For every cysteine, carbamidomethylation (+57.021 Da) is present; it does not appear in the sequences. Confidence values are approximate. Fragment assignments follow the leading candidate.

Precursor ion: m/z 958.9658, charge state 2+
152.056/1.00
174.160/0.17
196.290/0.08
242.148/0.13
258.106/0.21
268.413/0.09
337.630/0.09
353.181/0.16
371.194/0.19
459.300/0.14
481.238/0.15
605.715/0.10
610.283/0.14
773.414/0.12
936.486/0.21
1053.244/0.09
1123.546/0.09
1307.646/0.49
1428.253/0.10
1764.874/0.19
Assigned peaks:
- b3, 353.18
- y4, 459.30
- b4, 481.24
- b5, 610.28
- y7, 773.41
- y8, 936.49
- y11, 1307.65
Best match: [Gln->pyro-Glu]-QQLQEANWYANERVGK
Posterior probability: 0.90
Other contenders: -
Mods: cyclisation to pyroglutamate on the N-terminus | Formula: C84H125N25O27 | Monoisotopic mass: 1915.9177 Da | Precursor error: -0.3 ppm | Matched intensity: 36% | Cleavages seen: 6 of 15 | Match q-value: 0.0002 | Source protein: AMPK1_CBM domain-containing protein (CELE_F46H5.7, H2L049) | Protein's organism: Caenorhabditis elegans | Precursor neutral mass: 1915.917 Da

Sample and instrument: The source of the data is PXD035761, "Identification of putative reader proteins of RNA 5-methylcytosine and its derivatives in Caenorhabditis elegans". Organism(s): Caenorhabditis elegans. Conditions of this sample: material: whole worm lysate, RNA bait pulldown; time: gravid adult; medium: NGM plates with E. coli HB101. Proteins were subjected to digestion with trypsin. The measurements were made on Q Exactive. Peaks come from MaxQuant's processed lists, in which most multiply charged fragments are given as 1+.